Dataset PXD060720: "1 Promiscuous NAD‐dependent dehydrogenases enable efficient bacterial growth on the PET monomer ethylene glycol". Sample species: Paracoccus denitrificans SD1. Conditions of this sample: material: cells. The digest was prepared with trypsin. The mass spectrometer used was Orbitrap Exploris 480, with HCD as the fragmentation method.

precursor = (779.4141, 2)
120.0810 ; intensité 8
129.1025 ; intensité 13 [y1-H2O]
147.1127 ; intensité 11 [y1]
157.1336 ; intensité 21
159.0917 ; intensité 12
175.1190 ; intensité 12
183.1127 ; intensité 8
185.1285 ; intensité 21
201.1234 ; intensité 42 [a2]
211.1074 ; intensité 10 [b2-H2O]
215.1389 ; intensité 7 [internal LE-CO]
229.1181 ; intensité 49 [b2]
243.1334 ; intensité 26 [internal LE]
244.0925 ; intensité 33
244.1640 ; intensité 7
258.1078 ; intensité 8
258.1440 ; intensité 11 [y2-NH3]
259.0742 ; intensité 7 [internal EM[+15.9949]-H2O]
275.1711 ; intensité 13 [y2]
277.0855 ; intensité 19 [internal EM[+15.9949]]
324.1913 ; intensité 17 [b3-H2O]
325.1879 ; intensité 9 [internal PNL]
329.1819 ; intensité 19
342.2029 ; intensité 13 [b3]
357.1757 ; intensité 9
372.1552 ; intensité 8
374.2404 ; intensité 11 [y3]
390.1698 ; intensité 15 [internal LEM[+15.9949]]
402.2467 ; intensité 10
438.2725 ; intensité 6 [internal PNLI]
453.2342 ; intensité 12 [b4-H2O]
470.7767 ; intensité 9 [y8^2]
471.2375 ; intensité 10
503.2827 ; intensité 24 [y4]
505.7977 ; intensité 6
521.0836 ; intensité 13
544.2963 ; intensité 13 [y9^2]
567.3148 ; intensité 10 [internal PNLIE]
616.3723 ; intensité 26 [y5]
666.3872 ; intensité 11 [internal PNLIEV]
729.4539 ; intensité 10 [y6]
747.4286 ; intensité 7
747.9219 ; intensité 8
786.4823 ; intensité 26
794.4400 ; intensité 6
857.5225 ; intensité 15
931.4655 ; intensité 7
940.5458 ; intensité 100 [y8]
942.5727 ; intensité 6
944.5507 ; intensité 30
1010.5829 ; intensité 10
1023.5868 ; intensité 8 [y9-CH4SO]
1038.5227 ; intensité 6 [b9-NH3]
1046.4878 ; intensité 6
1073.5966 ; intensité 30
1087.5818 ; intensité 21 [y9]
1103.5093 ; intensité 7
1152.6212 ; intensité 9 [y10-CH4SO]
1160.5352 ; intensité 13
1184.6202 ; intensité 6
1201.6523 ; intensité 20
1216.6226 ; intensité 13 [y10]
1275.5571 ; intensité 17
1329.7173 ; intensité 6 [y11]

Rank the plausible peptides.
EVLEM[+15.9949]PNLIEVQK
Estimated probability: 0.99
Probable co-eluting peptide: AGDIQESAGITILNR/2 at m/z 779.41, with 175.1190 -> y1; 244.0925 -> b3; 357.1757 -> b4; 402.2467 -> y3; 786.4823 -> y7; 857.5225 -> y8; 944.5507 -> y9; 1073.5966 -> y10; 1201.6523 -> y11